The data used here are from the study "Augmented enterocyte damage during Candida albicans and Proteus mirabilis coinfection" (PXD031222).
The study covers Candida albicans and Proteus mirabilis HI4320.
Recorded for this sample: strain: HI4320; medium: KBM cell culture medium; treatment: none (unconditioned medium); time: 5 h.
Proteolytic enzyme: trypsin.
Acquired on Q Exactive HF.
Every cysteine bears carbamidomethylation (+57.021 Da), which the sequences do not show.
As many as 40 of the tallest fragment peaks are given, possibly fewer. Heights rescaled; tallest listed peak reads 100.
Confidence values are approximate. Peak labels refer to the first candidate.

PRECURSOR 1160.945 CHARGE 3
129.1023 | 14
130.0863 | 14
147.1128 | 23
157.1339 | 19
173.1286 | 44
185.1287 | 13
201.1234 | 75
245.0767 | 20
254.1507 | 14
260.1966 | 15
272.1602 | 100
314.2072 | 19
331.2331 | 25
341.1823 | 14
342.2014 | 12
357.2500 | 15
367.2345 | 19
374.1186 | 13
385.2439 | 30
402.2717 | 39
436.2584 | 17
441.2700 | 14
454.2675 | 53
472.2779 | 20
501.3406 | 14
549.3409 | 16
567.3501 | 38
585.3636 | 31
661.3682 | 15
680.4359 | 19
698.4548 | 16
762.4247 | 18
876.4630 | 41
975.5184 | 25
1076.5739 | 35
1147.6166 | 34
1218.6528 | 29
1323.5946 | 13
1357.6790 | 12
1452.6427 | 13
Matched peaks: y1 +K at 147.1128, y2 +L at 260.1966, y3 +A at 331.2331, y4 +A at 402.2717, y5 +V at 501.3406, y6 +C at 661.3682, y7 +T at 762.4247, y8 +N at 876.4630, y9 +V at 975.5184, y10 +T at 1076.5739, y11 +A at 1147.6166, y12 +A at 1218.6528, b2 +SL at 201.1234, b3 +A at 272.1602, b4 +I at 385.2439, b5 +S at 472.2779, b6 +L at 585.3636, y1-H2O at 129.1023, y1-NH3 at 130.0863, y3-NH3 at 314.2072, b3-H2O at 254.1507, b4-H2O at 367.2345, b5-H2O at 454.2675, b6-H2O at 567.3501, b7-H2O at 680.4359, a2 at 173.1286, a4 at 357.2500, int. LA-CO at 157.1339, int. LA at 185.1287, int. ED at 245.0767, int. EED at 374.1186
What it could be:
* SLAISLILQDIEHTLEEDEIAATVNTCVAALK, confident
Backbone bonds with an ion: 17 of 31
Organism: Proteus mirabilis
Precursor neutral mass: 3479.813 Da
Residues the ladder does not order: S1-L2, I7-I20